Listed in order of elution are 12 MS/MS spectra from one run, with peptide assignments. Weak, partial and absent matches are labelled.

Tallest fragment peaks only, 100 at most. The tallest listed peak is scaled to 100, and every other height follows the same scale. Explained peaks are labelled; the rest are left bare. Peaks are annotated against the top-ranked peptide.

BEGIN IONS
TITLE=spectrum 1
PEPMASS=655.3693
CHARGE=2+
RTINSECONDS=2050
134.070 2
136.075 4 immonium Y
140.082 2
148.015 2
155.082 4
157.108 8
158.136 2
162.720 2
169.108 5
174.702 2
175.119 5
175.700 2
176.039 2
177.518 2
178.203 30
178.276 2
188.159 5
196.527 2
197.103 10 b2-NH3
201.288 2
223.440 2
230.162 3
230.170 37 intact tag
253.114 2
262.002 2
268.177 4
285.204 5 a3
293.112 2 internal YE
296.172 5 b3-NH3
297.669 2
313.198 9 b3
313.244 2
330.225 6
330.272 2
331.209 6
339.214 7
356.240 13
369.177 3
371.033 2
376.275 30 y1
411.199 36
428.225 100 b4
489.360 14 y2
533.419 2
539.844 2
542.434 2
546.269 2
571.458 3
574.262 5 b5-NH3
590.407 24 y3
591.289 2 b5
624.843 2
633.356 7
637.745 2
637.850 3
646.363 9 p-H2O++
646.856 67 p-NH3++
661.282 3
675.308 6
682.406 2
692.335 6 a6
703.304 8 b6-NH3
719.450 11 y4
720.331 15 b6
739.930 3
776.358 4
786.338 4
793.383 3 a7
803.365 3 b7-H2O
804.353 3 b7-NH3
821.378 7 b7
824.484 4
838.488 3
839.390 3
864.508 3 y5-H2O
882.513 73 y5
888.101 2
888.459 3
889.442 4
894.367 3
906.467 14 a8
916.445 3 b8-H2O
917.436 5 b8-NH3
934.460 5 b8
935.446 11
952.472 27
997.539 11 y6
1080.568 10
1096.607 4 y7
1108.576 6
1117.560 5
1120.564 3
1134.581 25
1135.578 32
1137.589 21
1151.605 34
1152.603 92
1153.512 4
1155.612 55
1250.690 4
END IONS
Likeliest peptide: RGVDYETLK(+229.16)
Estimated confidence: 0.99
Other possibilities: -
Cleavages seen: 7 of 8; Stretches of unproven order: R1-G2

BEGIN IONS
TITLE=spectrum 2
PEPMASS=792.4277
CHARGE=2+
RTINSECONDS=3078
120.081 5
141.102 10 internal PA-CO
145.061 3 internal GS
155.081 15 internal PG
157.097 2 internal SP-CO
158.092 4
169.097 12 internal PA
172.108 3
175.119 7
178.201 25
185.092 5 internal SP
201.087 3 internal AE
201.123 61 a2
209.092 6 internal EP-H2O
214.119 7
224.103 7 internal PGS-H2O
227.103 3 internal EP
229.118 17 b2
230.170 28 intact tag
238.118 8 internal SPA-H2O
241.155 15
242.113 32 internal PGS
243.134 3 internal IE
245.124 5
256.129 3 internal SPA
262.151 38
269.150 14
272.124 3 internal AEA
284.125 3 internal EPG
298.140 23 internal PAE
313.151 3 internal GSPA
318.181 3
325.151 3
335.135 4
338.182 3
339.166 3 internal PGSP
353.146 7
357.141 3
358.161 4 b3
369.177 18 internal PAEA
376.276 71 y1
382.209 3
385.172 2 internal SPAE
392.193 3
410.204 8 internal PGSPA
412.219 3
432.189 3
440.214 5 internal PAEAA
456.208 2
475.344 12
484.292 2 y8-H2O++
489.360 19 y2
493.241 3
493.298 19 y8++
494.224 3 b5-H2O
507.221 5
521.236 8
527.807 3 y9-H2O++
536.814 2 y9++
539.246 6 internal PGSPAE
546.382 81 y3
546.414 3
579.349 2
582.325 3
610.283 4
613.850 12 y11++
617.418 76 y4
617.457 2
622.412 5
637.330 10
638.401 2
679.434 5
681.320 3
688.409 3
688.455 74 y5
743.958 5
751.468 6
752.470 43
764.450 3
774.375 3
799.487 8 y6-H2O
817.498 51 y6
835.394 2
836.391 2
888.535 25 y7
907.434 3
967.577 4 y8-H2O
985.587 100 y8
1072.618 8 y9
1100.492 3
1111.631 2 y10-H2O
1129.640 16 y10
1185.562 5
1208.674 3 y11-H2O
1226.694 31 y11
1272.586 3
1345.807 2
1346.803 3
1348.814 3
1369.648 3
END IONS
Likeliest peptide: DIEPGSPAEAAGLK(+229.16)
Estimated confidence: 0.99
Other possibilities: -
Cleavages seen: 12 of 13; Stretches of unproven order: D1-I2

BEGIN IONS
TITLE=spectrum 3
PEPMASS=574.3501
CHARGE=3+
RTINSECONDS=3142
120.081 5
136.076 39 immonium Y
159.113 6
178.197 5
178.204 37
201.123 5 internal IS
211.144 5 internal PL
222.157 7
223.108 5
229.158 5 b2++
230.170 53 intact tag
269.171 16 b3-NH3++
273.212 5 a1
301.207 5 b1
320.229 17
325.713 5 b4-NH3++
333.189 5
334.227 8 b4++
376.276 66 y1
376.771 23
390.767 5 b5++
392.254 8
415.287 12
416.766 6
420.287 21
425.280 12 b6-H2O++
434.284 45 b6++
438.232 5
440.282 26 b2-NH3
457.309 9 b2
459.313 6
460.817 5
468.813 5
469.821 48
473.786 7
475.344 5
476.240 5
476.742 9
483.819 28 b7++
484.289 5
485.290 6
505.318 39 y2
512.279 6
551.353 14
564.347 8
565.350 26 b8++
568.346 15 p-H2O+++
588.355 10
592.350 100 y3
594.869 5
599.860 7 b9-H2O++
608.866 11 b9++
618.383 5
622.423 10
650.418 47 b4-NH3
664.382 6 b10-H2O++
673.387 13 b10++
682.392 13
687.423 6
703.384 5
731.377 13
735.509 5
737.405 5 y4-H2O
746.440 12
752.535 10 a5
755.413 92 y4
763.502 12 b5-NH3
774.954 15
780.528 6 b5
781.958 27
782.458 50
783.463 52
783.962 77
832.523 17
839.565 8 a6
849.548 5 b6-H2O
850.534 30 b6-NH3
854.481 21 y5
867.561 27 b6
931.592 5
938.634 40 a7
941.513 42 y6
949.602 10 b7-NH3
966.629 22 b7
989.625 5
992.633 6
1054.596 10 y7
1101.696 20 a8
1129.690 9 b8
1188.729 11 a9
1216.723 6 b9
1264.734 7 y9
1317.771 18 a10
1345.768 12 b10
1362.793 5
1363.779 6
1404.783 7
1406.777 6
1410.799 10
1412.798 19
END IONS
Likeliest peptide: (+229.16)-ARPLISVYSEK(+229.16)
Estimated confidence: 0.99
Other possibilities: -
Cleavages seen: 9 of 10; Stretches of unproven order: P3-L4

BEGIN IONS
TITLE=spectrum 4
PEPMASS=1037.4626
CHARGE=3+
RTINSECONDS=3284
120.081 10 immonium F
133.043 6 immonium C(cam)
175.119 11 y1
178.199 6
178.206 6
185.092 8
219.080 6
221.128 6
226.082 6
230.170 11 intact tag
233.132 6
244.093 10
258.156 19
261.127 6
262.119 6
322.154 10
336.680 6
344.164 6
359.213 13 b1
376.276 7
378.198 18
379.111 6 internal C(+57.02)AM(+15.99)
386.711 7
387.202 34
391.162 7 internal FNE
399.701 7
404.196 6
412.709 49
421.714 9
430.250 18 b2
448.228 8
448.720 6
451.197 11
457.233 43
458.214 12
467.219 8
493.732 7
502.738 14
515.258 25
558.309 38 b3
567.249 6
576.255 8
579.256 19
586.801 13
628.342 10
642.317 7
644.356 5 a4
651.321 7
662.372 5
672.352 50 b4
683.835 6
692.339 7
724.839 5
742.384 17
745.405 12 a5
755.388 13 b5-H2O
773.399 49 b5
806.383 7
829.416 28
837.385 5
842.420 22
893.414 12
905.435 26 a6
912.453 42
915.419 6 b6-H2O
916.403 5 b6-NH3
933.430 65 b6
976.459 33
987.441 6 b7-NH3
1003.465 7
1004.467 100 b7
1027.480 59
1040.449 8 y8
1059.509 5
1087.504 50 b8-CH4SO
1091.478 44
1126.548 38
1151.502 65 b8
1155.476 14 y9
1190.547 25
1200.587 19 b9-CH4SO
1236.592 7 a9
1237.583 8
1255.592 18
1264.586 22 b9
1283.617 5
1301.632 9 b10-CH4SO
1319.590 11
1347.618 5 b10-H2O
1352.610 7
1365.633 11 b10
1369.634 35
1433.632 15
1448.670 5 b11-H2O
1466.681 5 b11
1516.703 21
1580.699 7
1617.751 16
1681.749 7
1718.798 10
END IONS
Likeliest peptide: (+229.16)-EAQNTC(+57.02)AM(+15.99)LTTFNEVDM(+31.99)SNIQEMR
Estimated confidence: 0.45
Other possibilities: (+229.16)-EAQNTC(+57.02)AM(+15.99)LTTFNEVDMSNIQEM(+31.99)R (0.40)
Positional isomers that this scan does not fully resolve.

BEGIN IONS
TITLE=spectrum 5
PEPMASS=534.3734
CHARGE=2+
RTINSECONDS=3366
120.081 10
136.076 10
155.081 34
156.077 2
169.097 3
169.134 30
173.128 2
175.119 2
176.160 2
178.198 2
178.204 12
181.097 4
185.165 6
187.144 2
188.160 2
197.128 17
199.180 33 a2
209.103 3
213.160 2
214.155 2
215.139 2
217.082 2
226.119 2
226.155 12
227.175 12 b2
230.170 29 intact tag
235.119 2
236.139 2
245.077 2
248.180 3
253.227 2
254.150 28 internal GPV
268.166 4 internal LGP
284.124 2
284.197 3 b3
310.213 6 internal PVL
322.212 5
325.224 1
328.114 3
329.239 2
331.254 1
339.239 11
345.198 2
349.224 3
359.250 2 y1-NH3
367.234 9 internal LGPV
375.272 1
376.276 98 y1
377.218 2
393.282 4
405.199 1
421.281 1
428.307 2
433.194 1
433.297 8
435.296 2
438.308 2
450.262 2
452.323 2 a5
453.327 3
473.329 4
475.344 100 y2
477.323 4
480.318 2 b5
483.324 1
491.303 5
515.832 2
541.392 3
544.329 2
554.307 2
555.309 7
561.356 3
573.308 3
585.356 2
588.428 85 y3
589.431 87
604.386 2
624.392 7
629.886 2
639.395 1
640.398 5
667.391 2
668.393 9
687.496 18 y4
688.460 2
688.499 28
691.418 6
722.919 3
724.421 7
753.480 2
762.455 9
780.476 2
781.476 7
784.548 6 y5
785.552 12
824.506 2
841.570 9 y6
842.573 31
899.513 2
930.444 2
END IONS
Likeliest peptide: LLGPVLVK(+229.16)
Estimated confidence: 0.99
Other possibilities: -
Cleavages seen: 6 of 7; Stretches of unproven order: none

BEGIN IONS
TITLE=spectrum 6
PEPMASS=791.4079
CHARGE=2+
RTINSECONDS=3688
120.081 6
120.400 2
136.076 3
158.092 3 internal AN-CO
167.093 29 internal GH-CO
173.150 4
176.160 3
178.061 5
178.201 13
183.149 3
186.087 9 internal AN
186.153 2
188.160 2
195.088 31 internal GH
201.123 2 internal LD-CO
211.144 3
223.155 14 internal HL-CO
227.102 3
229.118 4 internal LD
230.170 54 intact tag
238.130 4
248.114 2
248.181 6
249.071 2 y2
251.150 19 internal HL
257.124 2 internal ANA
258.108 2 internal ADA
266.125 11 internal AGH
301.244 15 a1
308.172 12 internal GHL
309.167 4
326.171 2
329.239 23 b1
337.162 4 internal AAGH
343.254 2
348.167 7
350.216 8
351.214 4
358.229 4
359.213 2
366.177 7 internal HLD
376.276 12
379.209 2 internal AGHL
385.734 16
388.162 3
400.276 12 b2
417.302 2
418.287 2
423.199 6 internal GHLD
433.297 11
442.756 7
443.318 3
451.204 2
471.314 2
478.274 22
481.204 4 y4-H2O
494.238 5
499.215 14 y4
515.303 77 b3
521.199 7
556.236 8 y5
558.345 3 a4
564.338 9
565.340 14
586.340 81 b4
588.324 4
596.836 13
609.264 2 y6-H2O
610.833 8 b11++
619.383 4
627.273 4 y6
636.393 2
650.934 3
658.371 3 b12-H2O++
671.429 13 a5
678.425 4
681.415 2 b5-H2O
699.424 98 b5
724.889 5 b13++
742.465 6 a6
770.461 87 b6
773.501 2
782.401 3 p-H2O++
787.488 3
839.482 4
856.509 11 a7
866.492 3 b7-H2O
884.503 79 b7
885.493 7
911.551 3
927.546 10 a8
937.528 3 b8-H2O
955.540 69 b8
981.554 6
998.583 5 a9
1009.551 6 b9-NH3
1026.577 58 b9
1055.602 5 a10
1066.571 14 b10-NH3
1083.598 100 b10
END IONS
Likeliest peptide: (+229.16)-VADALANAAGHLDD
Estimated confidence: 0.99
Other possibilities: -
Cleavages seen: 13 of 13; Stretches of unproven order: none

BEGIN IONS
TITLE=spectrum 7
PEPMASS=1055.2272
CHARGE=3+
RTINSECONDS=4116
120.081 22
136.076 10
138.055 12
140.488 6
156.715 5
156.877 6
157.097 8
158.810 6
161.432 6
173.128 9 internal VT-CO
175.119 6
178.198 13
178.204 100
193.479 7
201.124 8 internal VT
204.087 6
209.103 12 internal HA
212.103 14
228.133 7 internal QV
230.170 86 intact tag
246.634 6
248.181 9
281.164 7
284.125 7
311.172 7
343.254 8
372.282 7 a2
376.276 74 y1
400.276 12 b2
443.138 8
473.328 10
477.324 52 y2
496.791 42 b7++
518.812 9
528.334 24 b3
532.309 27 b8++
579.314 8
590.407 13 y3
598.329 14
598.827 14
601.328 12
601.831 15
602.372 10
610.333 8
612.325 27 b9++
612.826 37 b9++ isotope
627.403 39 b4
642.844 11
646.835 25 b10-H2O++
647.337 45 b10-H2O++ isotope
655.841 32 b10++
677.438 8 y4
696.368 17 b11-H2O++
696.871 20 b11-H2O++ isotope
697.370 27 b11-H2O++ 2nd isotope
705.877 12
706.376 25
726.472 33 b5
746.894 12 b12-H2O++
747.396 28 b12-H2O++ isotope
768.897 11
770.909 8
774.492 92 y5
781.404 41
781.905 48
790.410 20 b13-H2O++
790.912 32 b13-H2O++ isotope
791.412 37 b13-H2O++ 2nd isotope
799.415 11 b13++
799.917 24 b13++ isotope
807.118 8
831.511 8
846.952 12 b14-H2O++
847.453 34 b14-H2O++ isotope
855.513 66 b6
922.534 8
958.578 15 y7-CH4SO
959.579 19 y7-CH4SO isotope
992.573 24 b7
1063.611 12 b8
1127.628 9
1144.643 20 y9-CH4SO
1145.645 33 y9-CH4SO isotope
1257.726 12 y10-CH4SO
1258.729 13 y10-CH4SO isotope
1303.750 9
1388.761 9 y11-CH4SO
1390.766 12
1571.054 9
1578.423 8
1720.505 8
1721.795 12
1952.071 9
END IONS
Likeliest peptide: (+229.16)-GLQVVEHAC(+57.02)SVTSLMLGETM(+15.99)PSITK(+229.16) selected as M+1
Estimated confidence: 0.60
Other possibilities: (+229.16)-GLQVVEHAC(+57.02)SVTSLM(+15.99)LGETMPSITK(+229.16) selected as M+1 (0.35)
Positional isomers that this scan does not fully resolve.

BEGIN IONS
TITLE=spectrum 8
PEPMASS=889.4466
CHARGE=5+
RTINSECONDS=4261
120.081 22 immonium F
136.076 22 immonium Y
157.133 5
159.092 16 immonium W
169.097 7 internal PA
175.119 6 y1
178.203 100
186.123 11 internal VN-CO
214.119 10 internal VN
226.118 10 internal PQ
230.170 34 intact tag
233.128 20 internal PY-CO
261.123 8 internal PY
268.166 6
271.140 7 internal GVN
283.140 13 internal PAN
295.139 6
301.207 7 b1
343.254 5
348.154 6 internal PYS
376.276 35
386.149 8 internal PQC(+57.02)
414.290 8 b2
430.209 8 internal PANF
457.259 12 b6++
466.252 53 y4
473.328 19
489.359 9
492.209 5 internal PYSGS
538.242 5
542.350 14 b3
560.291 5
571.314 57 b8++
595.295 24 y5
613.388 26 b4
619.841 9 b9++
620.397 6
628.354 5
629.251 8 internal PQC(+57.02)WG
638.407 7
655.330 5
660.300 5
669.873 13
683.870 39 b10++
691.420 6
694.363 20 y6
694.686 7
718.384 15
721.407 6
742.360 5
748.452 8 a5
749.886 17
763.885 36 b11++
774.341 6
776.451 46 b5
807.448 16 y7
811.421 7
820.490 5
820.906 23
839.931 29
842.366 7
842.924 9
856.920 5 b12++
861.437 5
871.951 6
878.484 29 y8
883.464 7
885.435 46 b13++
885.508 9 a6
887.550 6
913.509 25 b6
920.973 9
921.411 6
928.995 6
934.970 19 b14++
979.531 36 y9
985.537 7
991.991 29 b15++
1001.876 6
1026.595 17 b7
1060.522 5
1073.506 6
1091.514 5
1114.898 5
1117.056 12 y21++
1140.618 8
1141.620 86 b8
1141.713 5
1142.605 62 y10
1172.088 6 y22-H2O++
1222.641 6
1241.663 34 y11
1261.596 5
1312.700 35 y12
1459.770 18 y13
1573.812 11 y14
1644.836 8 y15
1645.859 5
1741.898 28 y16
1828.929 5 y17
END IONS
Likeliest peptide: (+229.16)-ALQAYHLDPQC(+57.02)WGVNVQPYSGSPANFAVYTALVEPHGR selected as M+1
Estimated confidence: 0.99
Other possibilities: -
Cleavages seen: 31 of 37; Stretches of unproven order: V16-Q17, P18-G21, P35-G37

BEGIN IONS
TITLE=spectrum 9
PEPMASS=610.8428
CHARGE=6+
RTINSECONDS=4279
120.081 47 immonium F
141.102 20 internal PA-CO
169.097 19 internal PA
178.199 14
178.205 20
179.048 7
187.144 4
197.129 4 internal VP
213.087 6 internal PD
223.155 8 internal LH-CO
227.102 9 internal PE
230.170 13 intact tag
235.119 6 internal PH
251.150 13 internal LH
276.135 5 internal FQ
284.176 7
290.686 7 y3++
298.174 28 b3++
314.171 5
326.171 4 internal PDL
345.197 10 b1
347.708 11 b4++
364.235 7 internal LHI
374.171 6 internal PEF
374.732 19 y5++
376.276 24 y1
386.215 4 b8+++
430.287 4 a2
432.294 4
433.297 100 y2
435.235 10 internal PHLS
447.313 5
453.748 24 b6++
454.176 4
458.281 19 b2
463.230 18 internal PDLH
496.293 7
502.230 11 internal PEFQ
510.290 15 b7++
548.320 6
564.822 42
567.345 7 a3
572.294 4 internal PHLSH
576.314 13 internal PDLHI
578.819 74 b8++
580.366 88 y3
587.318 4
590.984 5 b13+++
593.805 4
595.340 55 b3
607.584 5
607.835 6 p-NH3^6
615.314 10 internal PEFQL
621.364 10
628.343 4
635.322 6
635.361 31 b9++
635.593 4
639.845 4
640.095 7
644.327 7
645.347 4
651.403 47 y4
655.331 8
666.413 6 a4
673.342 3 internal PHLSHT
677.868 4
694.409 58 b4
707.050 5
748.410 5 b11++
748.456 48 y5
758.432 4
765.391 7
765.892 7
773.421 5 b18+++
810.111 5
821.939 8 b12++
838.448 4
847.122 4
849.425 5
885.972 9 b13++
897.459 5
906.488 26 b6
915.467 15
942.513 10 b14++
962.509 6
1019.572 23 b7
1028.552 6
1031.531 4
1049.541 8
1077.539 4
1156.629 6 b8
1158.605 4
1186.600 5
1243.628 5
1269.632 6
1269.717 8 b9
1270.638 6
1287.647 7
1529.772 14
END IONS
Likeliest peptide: (+229.16)-DLHVPDLHIPEFQLPHLSHTIEIPAFGK(+229.16) selected as M+1
Estimated confidence: 0.99
Other possibilities: -
Cleavages seen: 18 of 27; Stretches of unproven order: P5-D6, P10-E11, P15-S18, H19-I23

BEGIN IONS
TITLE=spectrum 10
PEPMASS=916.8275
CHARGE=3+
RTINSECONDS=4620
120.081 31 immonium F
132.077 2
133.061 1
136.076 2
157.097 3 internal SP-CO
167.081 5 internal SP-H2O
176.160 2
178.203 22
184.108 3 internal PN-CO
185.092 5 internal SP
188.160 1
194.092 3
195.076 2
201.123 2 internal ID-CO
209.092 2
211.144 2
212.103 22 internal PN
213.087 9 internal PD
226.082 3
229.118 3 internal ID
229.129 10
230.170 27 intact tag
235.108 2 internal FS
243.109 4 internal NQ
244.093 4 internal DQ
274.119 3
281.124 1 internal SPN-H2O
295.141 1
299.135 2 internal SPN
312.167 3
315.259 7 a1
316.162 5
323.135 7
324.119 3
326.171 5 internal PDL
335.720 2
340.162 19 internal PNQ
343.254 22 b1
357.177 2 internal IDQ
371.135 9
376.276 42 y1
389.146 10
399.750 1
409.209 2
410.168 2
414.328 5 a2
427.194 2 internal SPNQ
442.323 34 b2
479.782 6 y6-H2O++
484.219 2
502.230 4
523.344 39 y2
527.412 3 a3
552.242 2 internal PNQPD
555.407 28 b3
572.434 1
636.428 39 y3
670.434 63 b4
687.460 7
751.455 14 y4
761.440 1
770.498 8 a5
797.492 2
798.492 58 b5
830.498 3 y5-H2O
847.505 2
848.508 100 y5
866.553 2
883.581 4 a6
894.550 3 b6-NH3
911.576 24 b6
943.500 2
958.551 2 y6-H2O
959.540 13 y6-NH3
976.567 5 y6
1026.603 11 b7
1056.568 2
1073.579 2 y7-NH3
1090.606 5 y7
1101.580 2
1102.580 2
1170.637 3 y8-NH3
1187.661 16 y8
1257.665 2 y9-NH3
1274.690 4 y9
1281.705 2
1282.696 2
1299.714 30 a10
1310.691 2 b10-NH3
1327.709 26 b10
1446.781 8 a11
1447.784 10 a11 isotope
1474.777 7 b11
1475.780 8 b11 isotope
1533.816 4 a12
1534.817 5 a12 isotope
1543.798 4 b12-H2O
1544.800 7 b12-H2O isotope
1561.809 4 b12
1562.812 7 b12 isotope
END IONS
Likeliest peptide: (+229.16)-LVIDQIDN(-17.03)GFFSPNQPDLFK(+229.16)
Estimated confidence: 0.70
Other possibilities: -

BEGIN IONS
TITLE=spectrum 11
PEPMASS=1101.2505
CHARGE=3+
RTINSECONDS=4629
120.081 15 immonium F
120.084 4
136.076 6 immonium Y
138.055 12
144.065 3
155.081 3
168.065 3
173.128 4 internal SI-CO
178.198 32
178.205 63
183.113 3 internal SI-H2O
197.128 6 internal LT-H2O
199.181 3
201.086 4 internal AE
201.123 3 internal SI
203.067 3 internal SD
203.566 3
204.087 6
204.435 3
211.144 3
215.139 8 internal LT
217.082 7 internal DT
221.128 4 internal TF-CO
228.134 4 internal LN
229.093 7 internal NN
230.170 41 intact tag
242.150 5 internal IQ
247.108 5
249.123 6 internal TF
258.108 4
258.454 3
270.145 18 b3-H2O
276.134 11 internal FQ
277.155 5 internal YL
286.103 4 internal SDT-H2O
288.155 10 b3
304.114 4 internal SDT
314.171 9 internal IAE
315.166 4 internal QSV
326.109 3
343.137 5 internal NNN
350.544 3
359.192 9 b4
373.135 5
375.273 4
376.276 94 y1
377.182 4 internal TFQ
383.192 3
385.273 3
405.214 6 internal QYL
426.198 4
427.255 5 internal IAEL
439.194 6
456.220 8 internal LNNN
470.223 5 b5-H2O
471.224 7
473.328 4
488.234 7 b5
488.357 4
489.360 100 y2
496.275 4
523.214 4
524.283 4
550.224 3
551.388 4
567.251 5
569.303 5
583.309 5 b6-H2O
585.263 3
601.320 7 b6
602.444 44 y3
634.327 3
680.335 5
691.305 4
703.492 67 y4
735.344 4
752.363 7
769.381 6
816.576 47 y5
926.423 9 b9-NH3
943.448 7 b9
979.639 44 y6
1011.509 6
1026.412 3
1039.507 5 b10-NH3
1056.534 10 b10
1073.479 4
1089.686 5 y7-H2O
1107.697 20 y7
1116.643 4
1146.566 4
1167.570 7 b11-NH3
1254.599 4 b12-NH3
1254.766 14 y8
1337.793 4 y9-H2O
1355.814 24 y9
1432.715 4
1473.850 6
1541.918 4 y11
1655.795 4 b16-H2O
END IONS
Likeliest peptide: SSIAELNNNIQSVSDTSSVTFQYLTLLK(+229.16)
Estimated confidence: 0.99
Other possibilities: -
Cleavages seen: 16 of 27; Stretches of unproven order: S1-I3, Q11-S17, S18-V19

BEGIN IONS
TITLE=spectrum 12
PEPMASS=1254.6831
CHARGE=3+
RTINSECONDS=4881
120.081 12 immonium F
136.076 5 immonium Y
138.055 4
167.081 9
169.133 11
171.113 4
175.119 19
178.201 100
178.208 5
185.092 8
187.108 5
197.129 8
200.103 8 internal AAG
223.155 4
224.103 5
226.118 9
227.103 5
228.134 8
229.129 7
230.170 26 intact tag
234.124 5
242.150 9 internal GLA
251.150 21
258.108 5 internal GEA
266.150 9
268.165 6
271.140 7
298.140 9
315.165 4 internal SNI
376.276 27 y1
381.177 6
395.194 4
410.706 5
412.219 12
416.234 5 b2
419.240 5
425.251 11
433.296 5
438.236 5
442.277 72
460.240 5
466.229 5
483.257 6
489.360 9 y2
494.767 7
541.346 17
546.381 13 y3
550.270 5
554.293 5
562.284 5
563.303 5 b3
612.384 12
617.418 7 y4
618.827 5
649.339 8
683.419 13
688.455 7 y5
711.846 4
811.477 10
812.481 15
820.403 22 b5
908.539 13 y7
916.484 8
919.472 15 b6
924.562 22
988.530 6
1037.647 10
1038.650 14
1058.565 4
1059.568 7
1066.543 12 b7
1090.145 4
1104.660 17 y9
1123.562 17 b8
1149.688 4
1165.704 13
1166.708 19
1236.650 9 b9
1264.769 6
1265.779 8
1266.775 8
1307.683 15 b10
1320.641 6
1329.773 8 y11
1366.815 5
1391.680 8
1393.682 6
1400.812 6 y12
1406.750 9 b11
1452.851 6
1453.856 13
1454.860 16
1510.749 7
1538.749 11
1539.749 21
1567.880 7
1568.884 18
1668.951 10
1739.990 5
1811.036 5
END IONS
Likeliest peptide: (+229.16)-DAFQEVFGLAVVVGEAGQSNIAPQPVGYAAGLK(+229.16) selected as M+1
Estimated confidence: 0.98
Other possibilities: -
Cleavages seen: 18 of 32; Stretches of unproven order: D1-A2, Q4-E5, V12-I21, P23-Q24, P25-V26, G27-Y28

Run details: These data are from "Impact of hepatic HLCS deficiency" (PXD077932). Organism of origin: Mus musculus. Conditions of this sample: run type: fraction series; material: liver; genotype: Hlcs floxed; time: 24 h fasted; tmt mix: eGFP-injected control and iCre-injected Hlcs liver knockout; fraction: 11. The protease used was trypsin. The instrument in this experiment was Orbitrap Fusion Lumos; ions were fragmented by HCD.